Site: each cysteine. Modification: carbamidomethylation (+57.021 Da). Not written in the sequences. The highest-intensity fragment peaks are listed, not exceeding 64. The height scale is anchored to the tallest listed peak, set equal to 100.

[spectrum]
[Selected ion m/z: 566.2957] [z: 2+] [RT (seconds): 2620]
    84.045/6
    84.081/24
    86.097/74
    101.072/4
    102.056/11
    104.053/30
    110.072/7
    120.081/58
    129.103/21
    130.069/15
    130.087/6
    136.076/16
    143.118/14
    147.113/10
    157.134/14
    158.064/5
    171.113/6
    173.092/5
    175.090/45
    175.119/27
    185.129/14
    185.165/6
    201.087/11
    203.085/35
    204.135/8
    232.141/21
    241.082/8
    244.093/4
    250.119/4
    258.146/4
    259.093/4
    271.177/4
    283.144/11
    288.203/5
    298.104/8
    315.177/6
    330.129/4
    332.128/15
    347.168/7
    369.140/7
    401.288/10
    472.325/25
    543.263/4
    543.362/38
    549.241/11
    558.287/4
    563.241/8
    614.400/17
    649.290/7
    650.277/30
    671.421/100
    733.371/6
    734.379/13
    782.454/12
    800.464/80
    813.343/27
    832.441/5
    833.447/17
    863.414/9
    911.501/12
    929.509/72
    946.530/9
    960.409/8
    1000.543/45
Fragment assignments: 175.119 [y1] | 288.203 [y2] | 401.288 [y3] | 472.325 [y4] | 543.362 [y5] | 614.400 [y6] | 671.421 [y7] | 800.464 [y8] | 929.509 [y9] | 1000.543 [y10] | 203.085 [b2] | 332.128 [b3] | 271.177 [y2-NH3] | 782.454 [y8-H2O] | 911.501 [y9-H2O] | 175.090 [a2] | 157.134 [int AL-CO] | 173.092 [int AE-CO] | 185.129 [int AL] | 201.087 [int AE] | 241.082 [int EE-H2O] | 259.093 [int EE] | 330.129 [int AEE] | 84.045 [imm E-H2O] | 86.097 [imm L/I] | 102.056 [imm E] | 104.053 [imm M]
Top candidate: MAEEGAAALLR
Confidence in the match: 99%
Modifications: none; Formula: C47H82N14O16S; Precursor mass error: +1.3 ppm; Cleavages seen: 10 of 10; From protein: tRNA dimethylallyltransferase (miaA, A0A0B7GWJ4); Residues whose order the peaks leave open: none

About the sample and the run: Sample conditions: organism: Treponema phagedenis; material: cell pellet. The proteins underwent trypsin digestion. Run on Q Exactive.